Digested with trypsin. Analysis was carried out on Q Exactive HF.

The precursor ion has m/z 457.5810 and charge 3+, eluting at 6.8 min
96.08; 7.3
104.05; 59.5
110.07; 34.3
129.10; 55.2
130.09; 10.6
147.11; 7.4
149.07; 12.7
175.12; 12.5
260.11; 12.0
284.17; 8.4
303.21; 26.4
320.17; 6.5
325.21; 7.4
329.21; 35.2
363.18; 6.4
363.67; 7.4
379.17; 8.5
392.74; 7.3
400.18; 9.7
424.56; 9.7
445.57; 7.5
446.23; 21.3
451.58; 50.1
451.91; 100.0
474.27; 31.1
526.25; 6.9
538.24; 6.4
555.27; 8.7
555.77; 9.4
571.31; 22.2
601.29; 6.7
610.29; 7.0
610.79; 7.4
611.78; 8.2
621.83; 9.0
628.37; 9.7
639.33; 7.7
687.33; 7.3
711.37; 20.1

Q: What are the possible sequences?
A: QTGHYRPVEKR, almost certain

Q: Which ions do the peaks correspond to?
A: 110.07: Imm-H | 175.12: y1+ | 303.21: y2+ | 363.18: b6-H2O++ | 363.67: b6-NH3++ | 392.74: y6++ | 451.58: parent-H2O+++ | 451.91: parent-NH3+++ | 474.27: y7++ | 526.25: b9-NH3++ | 571.31: y9++ | 621.83: y10++ | 628.37: y5+

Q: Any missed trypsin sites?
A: 1 altogether: after K10.

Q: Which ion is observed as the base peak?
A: The ion parent-NH3+++ gives the peak at m/z 451.91; it corresponds to the whole peptide after loss of ammonia.

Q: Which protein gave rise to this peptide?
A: glutamate synthase (NADH) (A0A7M7QRP9), residues 1587 to 1597 (not unique: other genes encoding it, 2).